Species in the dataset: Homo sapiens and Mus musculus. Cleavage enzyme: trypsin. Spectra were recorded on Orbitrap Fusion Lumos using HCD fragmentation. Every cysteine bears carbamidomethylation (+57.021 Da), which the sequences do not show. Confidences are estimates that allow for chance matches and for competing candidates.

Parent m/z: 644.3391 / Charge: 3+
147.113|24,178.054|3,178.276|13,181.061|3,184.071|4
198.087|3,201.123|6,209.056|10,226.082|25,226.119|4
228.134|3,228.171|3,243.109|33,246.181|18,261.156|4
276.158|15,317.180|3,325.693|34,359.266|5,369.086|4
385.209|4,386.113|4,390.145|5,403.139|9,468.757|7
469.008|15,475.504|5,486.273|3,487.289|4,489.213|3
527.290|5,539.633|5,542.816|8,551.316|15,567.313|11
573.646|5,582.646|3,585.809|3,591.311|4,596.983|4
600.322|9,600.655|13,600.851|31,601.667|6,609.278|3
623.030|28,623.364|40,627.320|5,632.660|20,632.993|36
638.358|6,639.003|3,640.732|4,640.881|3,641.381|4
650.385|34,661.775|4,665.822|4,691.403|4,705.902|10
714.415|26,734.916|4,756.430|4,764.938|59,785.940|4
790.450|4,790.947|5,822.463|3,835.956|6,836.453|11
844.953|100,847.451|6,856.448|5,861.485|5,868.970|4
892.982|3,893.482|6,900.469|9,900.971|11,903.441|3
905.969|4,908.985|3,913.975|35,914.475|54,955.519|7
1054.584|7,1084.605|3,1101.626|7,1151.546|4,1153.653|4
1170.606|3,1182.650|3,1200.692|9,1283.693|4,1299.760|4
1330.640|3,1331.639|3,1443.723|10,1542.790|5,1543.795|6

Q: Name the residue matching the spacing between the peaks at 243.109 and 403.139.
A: The spacing comes out at 160.030. That corresponds to cysteine (C) with carbamidomethylation, residue mass 160.031.

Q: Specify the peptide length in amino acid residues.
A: The peptide is 16 residues long.

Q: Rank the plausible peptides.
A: NQCTQVVQERESLLVK (confidence 0.99)

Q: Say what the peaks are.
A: {"y1": 147.11, "y2": 246.18, "y3": 359.27, "y8 2+": 487.29, "y9": 1101.63, "y9 2+": 551.32, "y10": 1200.69, "y10 2+": 600.85, "y11": 1299.76, "y11 2+": 650.39, "y12 2+": 714.42, "y13 2+": 764.94, "y14 2+": 844.95, "y15 2+": 908.99, "b2": 243.11, "b3": 403.14, "y2-H2O": 228.17, "y9-NH3": 1084.61, "y11-H2O 2+": 641.38, "y12-NH3 2+": 705.90, "y13-NH3 2+": 756.43, "y14-H2O 2+": 835.96, "y15-NH3 2+": 900.47, "b2-NH3": 226.08, "b3-NH3": 386.11, "int(SL)": 201.12, "int(QV)": 228.13, "int(QCT)": 390.15, "int(CTQV)": 489.21, "y14-H2O 2+ isotope": 836.45, "y15-NH3 2+ isotope": 900.97}

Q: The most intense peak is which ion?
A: It is y14 2+ at m/z 844.953: the last 14 residues (CTQVVQERESLLVK), charge 2+.

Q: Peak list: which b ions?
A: b2 and b3.

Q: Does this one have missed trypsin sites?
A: Uncut after R10; total 1.

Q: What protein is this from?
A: Desmoplakin (DSP, P15924, Homo sapiens), residues 1803 to 1818.